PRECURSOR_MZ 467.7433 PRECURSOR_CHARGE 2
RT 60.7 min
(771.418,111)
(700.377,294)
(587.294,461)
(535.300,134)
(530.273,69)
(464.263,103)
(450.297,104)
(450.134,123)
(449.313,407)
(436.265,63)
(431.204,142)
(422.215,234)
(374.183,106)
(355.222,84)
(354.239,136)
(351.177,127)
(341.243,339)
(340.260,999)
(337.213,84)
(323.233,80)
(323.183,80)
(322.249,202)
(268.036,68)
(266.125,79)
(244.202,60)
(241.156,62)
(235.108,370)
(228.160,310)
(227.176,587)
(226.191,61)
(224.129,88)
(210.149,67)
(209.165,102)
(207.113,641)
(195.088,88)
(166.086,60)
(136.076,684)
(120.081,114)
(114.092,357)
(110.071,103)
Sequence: YAIGVGHAF
Reliability: 0.99
Alternative assignments: none found
Mods: none | Mass error: +1.3 ppm | Bonds covered: 7 of 8 | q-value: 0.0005 | Source protein: Integrin alpha-D (ITGAD, Q13349) | Protein's organism: Homo sapiens | Order taken from the database: H7-A8
Peak annotations: 136.076 immonium Y, 207.113 a2, 587.294 y6, 235.108 b2, 700.377 y7, 431.204 y4, 351.177 internal GVGH, 120.081 immonium F, 771.418 y8, 374.183 y3, 110.071 immonium H, 266.125 internal GHA, 530.273 y5, 166.086 y1

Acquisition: The sample material stems from Homo sapiens. Recorded for this sample: extract: HLA-I bound peptides (immunoprecipitation). Data were acquired on peptides that had not been treated with a protease. For these measurements the instrument was Orbitrap Fusion Lumos and fragmentation was done by HCD.